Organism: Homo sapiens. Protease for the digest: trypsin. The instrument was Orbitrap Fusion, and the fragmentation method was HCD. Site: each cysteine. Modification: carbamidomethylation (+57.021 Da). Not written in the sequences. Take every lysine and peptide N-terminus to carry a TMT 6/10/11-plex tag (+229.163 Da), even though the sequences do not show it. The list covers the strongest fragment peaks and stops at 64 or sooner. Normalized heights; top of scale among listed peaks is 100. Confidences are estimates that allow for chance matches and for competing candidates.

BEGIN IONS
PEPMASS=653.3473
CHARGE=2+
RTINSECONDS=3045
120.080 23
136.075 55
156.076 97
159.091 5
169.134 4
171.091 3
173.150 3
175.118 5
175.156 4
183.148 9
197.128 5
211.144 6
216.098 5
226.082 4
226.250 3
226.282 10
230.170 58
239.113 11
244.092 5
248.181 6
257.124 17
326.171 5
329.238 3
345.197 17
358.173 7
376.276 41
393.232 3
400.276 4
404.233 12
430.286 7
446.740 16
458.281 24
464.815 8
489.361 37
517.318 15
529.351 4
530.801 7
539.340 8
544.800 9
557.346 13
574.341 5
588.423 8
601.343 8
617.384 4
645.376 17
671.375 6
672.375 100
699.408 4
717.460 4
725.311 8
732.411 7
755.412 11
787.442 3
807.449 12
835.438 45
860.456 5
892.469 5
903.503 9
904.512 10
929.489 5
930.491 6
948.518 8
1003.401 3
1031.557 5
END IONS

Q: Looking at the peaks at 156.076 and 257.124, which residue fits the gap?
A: The peaks are 101.048 apart, matching threonine (T) with residue mass 101.048.

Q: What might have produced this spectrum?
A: DLVDYITTH (prob. 99%)

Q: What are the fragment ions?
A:
- 156.076: y1 +H
- 257.124: y2 +T
- 358.173: y3 +T
- 345.197: b1 +D
- 458.281: b2 +L
- 557.346: b3 +V
- 672.375: b4 +D
- 835.438: b5 +Y
- 948.518: b6 +I
- 239.113: y2-H2O
- 539.340: b3-H2O
- 1031.557: b7-H2O
- 430.286: a2
- 529.351: a3
- 807.449: a5
- 136.075: imm(Y)
- 230.170: tag ion

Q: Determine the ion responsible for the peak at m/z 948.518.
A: m/z 948.518, ion b6, the first 6 residues (DLVDYI), charge 1+.

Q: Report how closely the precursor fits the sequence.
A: The error is -1.1 ppm relative to the theoretical m/z of 653.3480.

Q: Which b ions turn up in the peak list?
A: b1, b2, b3, b4, b5 and b6.